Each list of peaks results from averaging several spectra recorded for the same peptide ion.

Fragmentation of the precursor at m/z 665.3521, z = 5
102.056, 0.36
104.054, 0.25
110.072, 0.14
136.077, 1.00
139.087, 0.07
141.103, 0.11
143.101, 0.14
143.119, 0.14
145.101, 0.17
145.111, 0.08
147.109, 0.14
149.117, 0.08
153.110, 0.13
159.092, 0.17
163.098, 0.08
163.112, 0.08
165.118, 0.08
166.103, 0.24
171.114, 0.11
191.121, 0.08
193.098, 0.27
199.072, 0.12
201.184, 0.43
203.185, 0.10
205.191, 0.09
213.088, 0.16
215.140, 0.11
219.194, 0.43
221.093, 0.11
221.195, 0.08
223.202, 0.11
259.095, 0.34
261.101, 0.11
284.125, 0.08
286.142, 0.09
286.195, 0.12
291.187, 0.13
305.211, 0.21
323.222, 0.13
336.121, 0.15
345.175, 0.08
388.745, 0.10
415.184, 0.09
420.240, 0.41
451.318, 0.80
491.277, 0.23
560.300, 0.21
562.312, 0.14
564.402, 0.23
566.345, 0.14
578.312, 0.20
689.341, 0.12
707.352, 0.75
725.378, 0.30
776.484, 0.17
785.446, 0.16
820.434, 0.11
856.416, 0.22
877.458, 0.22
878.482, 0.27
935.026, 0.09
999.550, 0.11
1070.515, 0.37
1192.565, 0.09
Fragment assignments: {"136.08": "immonium Y", "451.32": "y1", "707.35": "b4", "420.24": "b1", "102.06": "immonium E", "193.10": "internal GY-CO", "878.48": "y13++", "564.40": "y2", "491.28": "b2", "877.46": "b6", "560.30": "b3-H2O", "305.21": "tag ion", "578.31": "b3", "776.48": "y4", "159.09": "immonium W", "785.45": "y12++", "213.09": "internal PD", "336.12": "internal GYD", "143.12": "internal LG-CO", "110.07": "immonium H", "689.34": "b4-H2O", "820.43": "b5", "221.09": "internal GY", "171.11": "internal LG", "999.55": "y15++", "388.75": "y4++", "286.14": "internal DGI", "935.03": "y14++", "415.18": "internal DGIE", "284.13": "internal APD"}
Sequence: [+304.2054]-DASELGYDGIEIWGGRPHAFAPDLK[+304.2054]
Certainty: 99%
Backbone bonds with an ion: 13 of 24; Protein match: Fructoselysine 3-epimerase (frlC, P45541); Protein positions: 21-45; Taxon: Escherichia coli; Order not fixed by the main ion series: Y7-I10, G14-A21, P22-D23

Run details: The sample material stems from Escherichia coli. Tandem mass spectra were obtained by HCD.